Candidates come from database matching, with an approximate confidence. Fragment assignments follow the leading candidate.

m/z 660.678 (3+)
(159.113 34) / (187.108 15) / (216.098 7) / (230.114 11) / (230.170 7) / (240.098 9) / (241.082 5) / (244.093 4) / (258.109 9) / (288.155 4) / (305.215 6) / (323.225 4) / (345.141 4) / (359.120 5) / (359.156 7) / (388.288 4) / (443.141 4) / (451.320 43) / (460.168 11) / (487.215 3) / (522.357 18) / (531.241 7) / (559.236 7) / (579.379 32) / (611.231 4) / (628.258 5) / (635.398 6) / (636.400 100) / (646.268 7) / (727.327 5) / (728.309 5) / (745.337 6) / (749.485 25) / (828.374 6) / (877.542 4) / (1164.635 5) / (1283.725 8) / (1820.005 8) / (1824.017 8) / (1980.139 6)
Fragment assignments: 451.320 [y1 +K[TMTpro]]; 522.357 [y2 +A]; 579.379 [y3 +G]; 636.400 [y4 +G]; 749.485 [y5 +L]; 877.542 [y6 +Q]; 187.108 [b2 +SV]; 288.155 [b3 +T]; 531.241 [b5 +NE]; 646.268 [b6 +D]; 745.337 [b7 +V]; 628.258 [b6-H2O]; 727.327 [b7-H2O]; 728.309 [b7-NH3]; 828.374 [b8-H2O]; 159.113 [a2]; 216.098 [int. TN]; 230.114 [int. TQ]; 240.098 [int. QE-H2O]; 244.093 [int. NE]; 258.109 [int. QE]; 345.141 [int. TNE]; 359.120 [int. NED]; 359.156 [int. TQE]; 460.168 [int. TNED]; 487.215 [int. TQEQ]; 305.215 [tag ion]
Leading candidate: SVTNEDVTQEQLGGAK[TMTpro], probability 99%
Mods: a TMTpro tag on K16
Calculated monoisotopic mass: 1979.0132 Da
Share of listed intensity explained: 84%
Cleavages seen: 11 of 15
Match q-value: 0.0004
Protein match: Propionyl-CoA carboxylase beta chain, mitochondrial (Pccb, P07633)
Organism: Rattus norvegicus

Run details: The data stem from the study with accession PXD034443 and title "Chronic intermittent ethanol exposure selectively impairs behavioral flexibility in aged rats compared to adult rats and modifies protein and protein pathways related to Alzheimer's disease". The sample comes from Rattus norvegicus. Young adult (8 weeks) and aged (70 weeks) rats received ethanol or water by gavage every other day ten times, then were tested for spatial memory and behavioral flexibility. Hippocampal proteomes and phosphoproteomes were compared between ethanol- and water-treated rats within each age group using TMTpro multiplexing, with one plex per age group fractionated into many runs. Digest: trypsin. The instrument used was Q Exactive HF.